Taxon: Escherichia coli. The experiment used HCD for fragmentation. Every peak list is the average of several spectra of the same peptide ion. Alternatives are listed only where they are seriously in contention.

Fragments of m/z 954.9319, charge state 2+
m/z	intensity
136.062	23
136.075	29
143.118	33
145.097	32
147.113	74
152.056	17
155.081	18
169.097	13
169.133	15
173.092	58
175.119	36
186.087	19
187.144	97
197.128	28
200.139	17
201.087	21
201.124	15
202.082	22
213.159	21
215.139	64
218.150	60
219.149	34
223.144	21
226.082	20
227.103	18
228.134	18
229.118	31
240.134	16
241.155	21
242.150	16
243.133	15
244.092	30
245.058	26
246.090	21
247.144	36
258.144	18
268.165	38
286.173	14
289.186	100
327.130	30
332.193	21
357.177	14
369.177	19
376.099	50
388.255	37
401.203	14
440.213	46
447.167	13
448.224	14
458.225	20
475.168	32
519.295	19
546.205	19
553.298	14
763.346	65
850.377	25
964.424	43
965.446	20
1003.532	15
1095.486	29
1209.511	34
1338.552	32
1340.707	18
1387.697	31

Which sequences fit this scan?
ATIDGLEN[Deamidated]M[Oxidation]N[Deamidated]SPEMVAAK, almost certain, 98%

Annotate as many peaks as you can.
y(1)+ = 147.113, y(2)+ = 218.150, y(3)+ = 289.186, y(4)+ = 388.255, y(5)+ = 519.295, y(11)+ = 1209.511, y(12)+ = 1338.552, b(2)+ = 173.092, b(3)+ = 286.173, b(4)+ = 401.203, b(5)+ = 458.225, y(2)-H2O+ = 200.139, y(2)-NH3+ = 201.124, b(2)-H2O+ = 155.081, b(3)-H2O+ = 268.165, b(5)-H2O+ = 440.213, b(6)-H2O+ = 553.298, a(2)+ = 145.097, int. VAA = 242.150

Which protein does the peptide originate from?
Small ribosomal subunit protein uS5 (rpsE, P0A7W1), residues 139 to 156.

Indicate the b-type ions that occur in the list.
b2, b3, b4 and b5.

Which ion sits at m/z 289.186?
What appears at m/z 289.186 is y(3)+, namely the last 3 residues (AAK), charge 1+.

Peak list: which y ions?
y1, y2, y3, y4, y5, y11 and y12.